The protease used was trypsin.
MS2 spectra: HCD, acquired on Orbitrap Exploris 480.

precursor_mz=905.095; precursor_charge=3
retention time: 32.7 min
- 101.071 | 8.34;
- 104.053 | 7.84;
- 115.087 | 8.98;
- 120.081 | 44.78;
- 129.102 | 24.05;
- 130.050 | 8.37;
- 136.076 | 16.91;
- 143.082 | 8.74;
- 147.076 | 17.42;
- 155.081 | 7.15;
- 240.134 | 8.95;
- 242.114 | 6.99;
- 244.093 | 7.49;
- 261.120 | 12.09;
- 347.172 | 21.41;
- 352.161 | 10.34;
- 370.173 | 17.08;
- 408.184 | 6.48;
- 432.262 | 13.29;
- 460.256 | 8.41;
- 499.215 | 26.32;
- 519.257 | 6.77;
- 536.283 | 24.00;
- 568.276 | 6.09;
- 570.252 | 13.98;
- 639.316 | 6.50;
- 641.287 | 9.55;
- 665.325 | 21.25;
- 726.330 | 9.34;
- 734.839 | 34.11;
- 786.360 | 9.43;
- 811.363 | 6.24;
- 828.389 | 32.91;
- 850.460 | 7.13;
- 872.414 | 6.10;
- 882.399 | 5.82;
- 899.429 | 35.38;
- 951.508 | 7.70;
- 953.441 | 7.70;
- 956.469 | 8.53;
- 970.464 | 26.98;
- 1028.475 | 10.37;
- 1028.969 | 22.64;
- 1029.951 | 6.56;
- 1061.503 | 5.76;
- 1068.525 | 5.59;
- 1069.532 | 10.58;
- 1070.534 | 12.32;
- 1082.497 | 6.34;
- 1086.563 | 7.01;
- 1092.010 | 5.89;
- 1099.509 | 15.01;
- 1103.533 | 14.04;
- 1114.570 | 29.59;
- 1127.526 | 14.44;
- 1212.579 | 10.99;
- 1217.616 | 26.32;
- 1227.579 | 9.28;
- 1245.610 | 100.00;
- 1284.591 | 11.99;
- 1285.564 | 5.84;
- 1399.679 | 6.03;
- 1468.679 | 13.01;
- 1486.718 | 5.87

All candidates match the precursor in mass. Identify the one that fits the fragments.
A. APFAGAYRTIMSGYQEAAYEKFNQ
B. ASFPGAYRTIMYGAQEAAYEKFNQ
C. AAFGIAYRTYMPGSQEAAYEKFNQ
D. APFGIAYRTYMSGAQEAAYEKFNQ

Chosen: C (AAFGIAYRTYMPGSQEAAYEKFNQ).

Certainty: secure
Assignments: b11 = 1245.610; Imm-F = 120.081; y7 = 899.429; y13++ = 734.839; y6 = 828.389; b10 = 1114.570; y8 = 970.464; internal PGSQE = 499.215; a11 = 1217.616; y4 = 536.283; b4 = 347.172; y5 = 665.325; y1 = 147.076; internal PGSQ = 370.173; Imm-Y = 136.076; y9 = 1099.509; y19++ = 1127.526; internal PGSQEA = 570.252; a5 = 432.262; y13 = 1468.679; y2 = 261.120; y21++ = 1212.579; y13-NH3++ = 726.330; a2 = 115.087; b2 = 143.082; b5 = 460.256; y1-NH3 = 130.050; Imm-Q = 101.071; Imm-M = 104.053; b9 = 951.508; y8-NH3 = 953.441; y2-NH3 = 244.093; internal PG = 155.081; b8 = 850.460; internal PGS = 242.114; y4-NH3 = 519.257; y3 = 408.184; y6-NH3 = 811.363; b16++ = 872.414; internal YEKF = 568.276; b13 = 1399.679; b14 = 1486.718; y7-NH3 = 882.399